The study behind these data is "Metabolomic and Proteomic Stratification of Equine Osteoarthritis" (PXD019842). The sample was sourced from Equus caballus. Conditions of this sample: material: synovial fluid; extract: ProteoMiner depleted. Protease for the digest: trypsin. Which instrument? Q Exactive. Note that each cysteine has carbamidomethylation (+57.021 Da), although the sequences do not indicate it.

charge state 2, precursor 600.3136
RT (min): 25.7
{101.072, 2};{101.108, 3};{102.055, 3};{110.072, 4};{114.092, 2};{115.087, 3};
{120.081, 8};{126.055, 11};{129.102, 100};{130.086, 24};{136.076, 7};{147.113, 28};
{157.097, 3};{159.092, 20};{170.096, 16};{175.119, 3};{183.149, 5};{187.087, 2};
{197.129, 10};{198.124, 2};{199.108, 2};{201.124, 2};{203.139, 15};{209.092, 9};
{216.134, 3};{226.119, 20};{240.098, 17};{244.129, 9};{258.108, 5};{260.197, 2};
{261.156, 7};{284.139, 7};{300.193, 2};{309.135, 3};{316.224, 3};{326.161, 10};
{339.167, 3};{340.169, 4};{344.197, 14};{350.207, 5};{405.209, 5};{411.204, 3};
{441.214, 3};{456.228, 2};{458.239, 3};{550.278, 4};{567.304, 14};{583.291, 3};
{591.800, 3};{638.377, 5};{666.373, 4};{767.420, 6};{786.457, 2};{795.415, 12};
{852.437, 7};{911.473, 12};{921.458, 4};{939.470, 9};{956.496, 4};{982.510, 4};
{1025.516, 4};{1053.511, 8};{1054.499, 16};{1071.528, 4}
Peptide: [-17.0265]-QIWRVEGSNK
Confidence: 99%
Modified residues: cyclisation to pyroglutamate on the N-terminus
Elemental formula: C53H82N16O16
Precursor error: +2.6 ppm
Intensity explained: 57%
Cleavages seen: 7 of 9
Protein match: Gelsolin (GSN, Q28372)
Protein positions: 397-406
Neutral mass: 1198.613 Da
Residues whose order the peaks leave open: Q1-W3
Ion assignments:
101.072: imm Q
101.108: imm K
102.055: imm E
129.102: y1-18
130.086: y1-17
147.113: y1
159.092: imm W
197.129: a2
244.129: y2-17
261.156: y2
405.209: y4
411.204: b3
550.278: b4-17
567.304: b4
591.800: precursor-17^2
638.377: a5
666.373: b5
767.420: a6
795.415: b6
852.437: b7
911.473: a8
921.458: b8-18
939.470: b8
1025.516: a9
1053.511: b9